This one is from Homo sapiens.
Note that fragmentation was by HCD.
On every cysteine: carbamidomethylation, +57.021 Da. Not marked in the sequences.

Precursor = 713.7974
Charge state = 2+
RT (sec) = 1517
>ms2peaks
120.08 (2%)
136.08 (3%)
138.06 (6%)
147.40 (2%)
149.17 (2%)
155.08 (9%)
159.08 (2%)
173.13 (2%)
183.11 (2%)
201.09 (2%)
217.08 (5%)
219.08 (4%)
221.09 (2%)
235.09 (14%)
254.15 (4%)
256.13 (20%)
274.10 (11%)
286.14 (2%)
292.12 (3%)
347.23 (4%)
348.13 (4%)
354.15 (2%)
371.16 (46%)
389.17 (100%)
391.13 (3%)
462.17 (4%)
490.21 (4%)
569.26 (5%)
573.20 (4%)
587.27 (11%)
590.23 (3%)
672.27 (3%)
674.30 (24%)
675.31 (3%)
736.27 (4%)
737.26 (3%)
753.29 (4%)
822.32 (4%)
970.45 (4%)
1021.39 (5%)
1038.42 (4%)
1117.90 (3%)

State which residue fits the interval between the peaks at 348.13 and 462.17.
The gap amounts to 114.04; the matching residue is asparagine (N) at residue mass 114.04.

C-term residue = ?
Aspartate (D)

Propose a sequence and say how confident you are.
AM[Oxidation]ENQYSPTPGTD (confidence 99%)

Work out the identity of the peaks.
  136.08 Y immonium
  155.08 b2-CH4SO
  159.08 internal GT
  217.08 y2-H2O
  219.08 b2
  235.09 y2
  256.13 internal TPG
  274.10 y3-H2O
  292.12 y3
  348.13 b3
  371.16 y4-H2O
  389.17 y4
  391.13 internal M[Oxidation]EN
  462.17 b4
  490.21 y5
  569.26 y6-H2O
  573.20 b5-NH3
  587.27 y6
  674.30 y7
  736.27 b6-NH3
  753.29 b6
  822.32 b7-H2O
  1021.39 b9-NH3
  1038.42 b9

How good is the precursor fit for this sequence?
m/z calculated: 713.7932. Resulting error: +5.9 ppm.